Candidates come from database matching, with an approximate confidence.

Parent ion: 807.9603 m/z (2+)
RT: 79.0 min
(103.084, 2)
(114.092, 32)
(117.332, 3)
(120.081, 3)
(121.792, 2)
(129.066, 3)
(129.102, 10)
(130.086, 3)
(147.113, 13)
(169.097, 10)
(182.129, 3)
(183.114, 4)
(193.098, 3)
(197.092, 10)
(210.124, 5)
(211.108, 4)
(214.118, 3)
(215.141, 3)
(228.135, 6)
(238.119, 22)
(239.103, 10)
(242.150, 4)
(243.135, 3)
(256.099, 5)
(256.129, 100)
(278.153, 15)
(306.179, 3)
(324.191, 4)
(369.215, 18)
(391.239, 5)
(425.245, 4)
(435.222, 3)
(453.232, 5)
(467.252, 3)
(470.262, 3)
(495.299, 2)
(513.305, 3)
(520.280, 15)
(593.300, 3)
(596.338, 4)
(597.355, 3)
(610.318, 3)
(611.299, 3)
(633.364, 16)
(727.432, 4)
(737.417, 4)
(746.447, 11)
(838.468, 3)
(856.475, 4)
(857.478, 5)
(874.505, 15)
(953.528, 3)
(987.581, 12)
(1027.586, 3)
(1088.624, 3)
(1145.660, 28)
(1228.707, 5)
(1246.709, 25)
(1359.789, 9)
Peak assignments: 147.113 [y1 +K], 278.153 [y2 +M], 391.239 [y3 +I], 520.280 [y4 +E], 633.364 [y5 +L], 746.447 [y6 +L], 874.505 [y7 +Q], 987.581 [y8 +I], 1145.660 [y10 +GT], 1246.709 [y11 +T], 1359.789 [y12 +L], 737.417 [y13++ +N], 256.129 [b2 +[Acetyl]-VN], 369.215 [b3 +L], 470.262 [b4 +T], 129.102 [y1-H2O], 130.086 [y1-NH3], 857.478 [y7-NH3], 1228.707 [y11-H2O], 238.119 [b2-H2O], 239.103 [b2-NH3], 453.232 [b4-NH3], 610.318 [b6-H2O], 611.299 [b6-NH3], 114.092 [a1], 228.135 [a2], 215.141 [internal LT], 242.150 [internal IQ], 243.135 [internal LE]
Peptide candidates:
  [Acetyl]-VNLTGTIQLLEIMK (0.75)

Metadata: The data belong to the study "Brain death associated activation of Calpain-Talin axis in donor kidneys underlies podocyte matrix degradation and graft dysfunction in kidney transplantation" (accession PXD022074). Sample organism: Homo sapiens. Conditions of this sample: run type: fraction series; material: kidney cortex biopsy, pooled; fraction: gel slice 16. Protease for the digest: trypsin. The spectra were recorded on Q Exactive HF.